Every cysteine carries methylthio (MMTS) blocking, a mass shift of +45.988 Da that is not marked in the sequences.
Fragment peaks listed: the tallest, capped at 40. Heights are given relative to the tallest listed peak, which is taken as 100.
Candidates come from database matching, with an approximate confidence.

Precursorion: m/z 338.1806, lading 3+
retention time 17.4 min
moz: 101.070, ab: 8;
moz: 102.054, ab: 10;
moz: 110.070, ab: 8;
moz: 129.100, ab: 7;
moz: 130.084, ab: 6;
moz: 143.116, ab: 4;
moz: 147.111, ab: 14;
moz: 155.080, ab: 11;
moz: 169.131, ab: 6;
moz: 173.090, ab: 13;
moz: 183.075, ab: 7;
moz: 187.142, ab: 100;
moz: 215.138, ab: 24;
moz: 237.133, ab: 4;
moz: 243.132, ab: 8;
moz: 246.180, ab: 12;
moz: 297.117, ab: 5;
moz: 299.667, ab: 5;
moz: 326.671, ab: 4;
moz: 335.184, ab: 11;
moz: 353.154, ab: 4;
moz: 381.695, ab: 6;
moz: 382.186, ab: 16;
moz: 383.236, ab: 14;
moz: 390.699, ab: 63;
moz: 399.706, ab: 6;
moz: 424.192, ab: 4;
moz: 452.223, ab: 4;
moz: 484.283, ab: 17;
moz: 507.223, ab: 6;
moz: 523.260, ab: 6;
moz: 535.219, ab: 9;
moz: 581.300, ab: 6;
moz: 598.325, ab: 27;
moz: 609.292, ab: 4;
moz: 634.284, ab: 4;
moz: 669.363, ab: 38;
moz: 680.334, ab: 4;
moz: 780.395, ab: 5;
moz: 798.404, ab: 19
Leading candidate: TLEANTHVK, probability 99%
PTMs: none; Elemental formula: C43H73N13O15; Calculated mass: 1011.5349 Da; Intensity explained: 80%; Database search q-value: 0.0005; Source protein: Tropomodulin-3 (Tmod3, Q9JHJ0); Precursor neutral mass: 1011.520 Da; Residues whose order the peaks leave open: T1-L2
Ions assigned: a2+ (187.14), y7-H2O++ (390.70), y6+ (669.36), y5+ (598.33), b2+ (215.14), y7+ (798.40), y4+ (484.28), y3+ (383.24), y1+ (147.11), y2+ (246.18), y6++ (335.18), imm E (102.05), LE internal (243.13), imm H (110.07), y1-H2O+ (129.10), y5-NH3+ (581.30), y7++ (399.71), y1-NH3+ (130.08), y7-H2O+ (780.40), y5++ (299.67), NTH internal (353.15), ANTH internal (424.19), HV internal (237.13), y6-NH3++ (326.67), NTHV internal (452.22)

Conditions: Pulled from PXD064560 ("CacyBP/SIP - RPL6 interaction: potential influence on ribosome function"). Sample: Mus musculus. The study asks whether CacyBP/SIP interacts with ribosomal proteins and affects ribosome function. FLAG-tagged CacyBP/SIP, or empty FLAG vector as control, was expressed in mouse neuroblastoma NB2a cells, immunoprecipitated with anti-FLAG resin, and co-purifying proteins were identified by mass spectrometry. Experimental condition: strain: NB2a neuroblastoma cell line; material: cell lysate. The digest was prepared with trypsin.